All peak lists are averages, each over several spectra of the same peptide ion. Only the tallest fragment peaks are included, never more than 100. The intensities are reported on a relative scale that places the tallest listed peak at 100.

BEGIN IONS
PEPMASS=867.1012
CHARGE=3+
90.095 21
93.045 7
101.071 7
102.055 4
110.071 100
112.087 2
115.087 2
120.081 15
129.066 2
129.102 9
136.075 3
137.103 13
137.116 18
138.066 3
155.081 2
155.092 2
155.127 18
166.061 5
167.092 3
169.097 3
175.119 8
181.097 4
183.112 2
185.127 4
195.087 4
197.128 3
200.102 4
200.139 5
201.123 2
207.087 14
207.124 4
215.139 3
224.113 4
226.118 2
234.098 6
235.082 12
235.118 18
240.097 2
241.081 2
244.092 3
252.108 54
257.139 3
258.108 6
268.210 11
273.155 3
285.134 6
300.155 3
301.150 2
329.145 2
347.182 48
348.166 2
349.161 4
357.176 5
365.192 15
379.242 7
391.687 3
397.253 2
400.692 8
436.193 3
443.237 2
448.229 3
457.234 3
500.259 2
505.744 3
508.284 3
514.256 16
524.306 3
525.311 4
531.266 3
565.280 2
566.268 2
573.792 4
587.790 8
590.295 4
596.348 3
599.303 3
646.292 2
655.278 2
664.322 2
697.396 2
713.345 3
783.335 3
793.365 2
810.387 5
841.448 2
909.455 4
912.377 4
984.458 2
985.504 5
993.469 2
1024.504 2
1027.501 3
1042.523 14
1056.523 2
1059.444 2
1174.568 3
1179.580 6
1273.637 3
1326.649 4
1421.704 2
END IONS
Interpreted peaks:
| m/z | ion |
|---|---|
| 101.071 | immonium Q |
| 102.055 | immonium E |
| 110.071 | immonium H |
| 120.081 | immonium F |
| 137.116 | y1-H2O |
| 155.127 | y1 |
| 167.092 | internal HG-CO |
| 183.112 | internal SL-H2O |
| 195.087 | internal HG |
| 200.102 | internal AQ |
| 201.123 | internal SL |
| 207.124 | internal PH-CO |
| 224.113 | a2 |
| 234.098 | b2-H2O |
| 235.082 | b2-NH3 |
| 235.118 | internal PH |
| 240.097 | internal QE-H2O |
| 252.108 | b2 |
| 257.139 | internal FH-CO |
| 258.108 | internal QE |
| 268.210 | y2 |
| 285.134 | internal FH |
| 300.155 | b5(2+) |
| 301.150 | internal TAQ |
| 329.145 | internal AQE |
| 347.182 | b3-H2O |
| 348.166 | b3-NH3 |
| 349.161 | internal PHN |
| 357.176 | b6(2+) |
| 365.192 | b3 |
| 379.242 | y3-H2O |
| 391.687 | b7-H2O(2+) |
| 397.253 | y3 |
| 400.692 | b7(2+) |
| 436.193 | internal PHNS |
| 448.229 | b8-H2O(2+) |
| 457.234 | b8(2+) |
| 505.744 | b9-NH3(2+) |
| 508.284 | y4-NH3 |
| 514.256 | b9(2+) |
| 525.311 | y4 |
| 531.266 | internal FVFH |
| 587.790 | b10(2+) |
| 590.295 | y12(2+) |
| 596.348 | y5 |
| 599.303 | b5 |
| 697.396 | y6 |
| 713.345 | b6 |
| 841.448 | y8 |
| 985.504 | y10 |
| 993.469 | b19-H2O(2+) |
| 1024.504 | y11-H2O |
| 1027.501 | b9 |
| 1042.523 | y11 |
| 1174.568 | b10 |
| 1179.580 | y12 |
| 1273.637 | b11 |
| 1326.649 | y13 |
Candidate: HNLPHNSLNFVFHGGSGSTAQEIK[Label:13C(6)15N(2)] 0.99
Elemental formula: C108[13C]6H171N33[15N]2O35
Intensity explained: 75%
Backbone bonds with an ion: 19 of 23
Order not fixed by the main ion series: H1-N2, P4-H5, G15-S16, G17-S18

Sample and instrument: The sample was obtained from Escherichia coli. MS/MS fragmentation: HCD.